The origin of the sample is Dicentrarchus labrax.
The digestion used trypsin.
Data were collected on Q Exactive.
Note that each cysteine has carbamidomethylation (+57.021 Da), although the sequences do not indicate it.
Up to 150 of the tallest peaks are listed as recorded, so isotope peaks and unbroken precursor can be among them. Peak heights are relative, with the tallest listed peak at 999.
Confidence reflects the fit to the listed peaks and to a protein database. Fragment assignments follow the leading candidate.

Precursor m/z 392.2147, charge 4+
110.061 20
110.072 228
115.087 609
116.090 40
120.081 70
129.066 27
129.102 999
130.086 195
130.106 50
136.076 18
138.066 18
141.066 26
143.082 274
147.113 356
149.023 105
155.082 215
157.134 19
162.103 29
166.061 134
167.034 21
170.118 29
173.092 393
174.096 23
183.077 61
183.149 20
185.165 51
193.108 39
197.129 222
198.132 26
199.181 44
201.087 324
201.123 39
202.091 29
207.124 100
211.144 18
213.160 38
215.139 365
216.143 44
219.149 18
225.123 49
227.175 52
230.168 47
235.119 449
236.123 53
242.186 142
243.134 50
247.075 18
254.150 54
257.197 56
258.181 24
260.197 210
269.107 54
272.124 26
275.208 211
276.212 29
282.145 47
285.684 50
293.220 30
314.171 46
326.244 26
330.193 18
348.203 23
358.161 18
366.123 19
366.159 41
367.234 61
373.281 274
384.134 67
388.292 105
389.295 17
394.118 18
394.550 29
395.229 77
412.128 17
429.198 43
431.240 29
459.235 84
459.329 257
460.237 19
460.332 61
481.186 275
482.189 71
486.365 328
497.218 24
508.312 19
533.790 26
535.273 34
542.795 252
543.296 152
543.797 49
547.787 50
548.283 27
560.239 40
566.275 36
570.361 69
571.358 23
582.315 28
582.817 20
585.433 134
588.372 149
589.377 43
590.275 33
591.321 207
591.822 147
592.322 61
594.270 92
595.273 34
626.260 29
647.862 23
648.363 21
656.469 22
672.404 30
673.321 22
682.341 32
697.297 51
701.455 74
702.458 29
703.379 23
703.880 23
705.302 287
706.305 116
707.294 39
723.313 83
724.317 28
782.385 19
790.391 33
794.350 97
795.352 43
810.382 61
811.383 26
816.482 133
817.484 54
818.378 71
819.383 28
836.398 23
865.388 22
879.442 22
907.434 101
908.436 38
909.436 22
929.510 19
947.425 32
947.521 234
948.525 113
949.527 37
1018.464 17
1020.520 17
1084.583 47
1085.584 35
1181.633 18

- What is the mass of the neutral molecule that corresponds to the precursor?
  Computed: 1564.830 Da. Method: (m/z − 1.00728) × 4.

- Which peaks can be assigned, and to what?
  * 129.102 = y1-H2O
* 115.087 = a2
* 147.113 = y1
* 481.186 = PHMD internal
* 143.082 = b2
* 459.329 = y4
* 542.795 = y9++
* 947.521 = y8
* 110.072 = H immonium
* 275.208 = y2
* 591.321 = y10++
* 130.086 = y1-NH3
* 543.296 = y9++ 13C
* 588.372 = y5
* 591.822 = y10++ 13C
* 816.482 = y7
* 948.525 = y8 13C
* 388.292 = y3
* 594.270 = PHMDI internal
* 723.313 = PHMDIE internal
* 701.455 = y6
* 482.189 = PHMD internal 13C
* 570.361 = y5-H2O
* 384.134 = HMD internal
* 592.322 = y10++ 13C2
* 460.332 = y4 13C
* 257.197 = y2-H2O
* 817.484 = y7 13C
* 285.684 = y5-H2O++
* 130.106 = y1-H2O 13C
* 543.797 = y9++ 13C2
* 230.168 = y4++
* 1084.583 = y9
* 314.171 = AEL internal
* 429.198 = DIEA internal
* 589.377 = y5 13C
* 366.159 = PHM internal
* 116.090 = a2 13C
* 949.527 = y8 13C2
* 1085.584 = y9 13C
* 595.273 = PHMDI internal 13C
* 702.458 = y6 13C
* 276.212 = y2 13C
* 394.550 = y10+++
* 724.317 = PHMDIE internal 13C
* 582.315 = y10-H2O++
* 533.790 = y9-H2O++
* 272.124 = b3
* 497.218 = HMDI internal
* 258.181 = y2-NH3
* 703.880 = y12-H2O++ 13C
* 348.203 = LPH internal
* 703.379 = y12-H2O++
* 647.862 = y11++
* 865.388 = b8
* 648.363 = y11++ 13C
* 582.817 = y10-H2O++ 13C
* 929.510 = y8-H2O
* 358.161 = DIE internal
* 1181.633 = y10
* 389.295 = y3 13C

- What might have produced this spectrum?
  AAELPHMDIEALKK
P(correct): 0.99

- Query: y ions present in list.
  y1, y2, y3, y4, y5, y6, y7, y8, y9, y10 and y11.

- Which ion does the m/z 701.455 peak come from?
  That peak, m/z 701.455, is y6: the last 6 residues (IEALKK), charge 1+.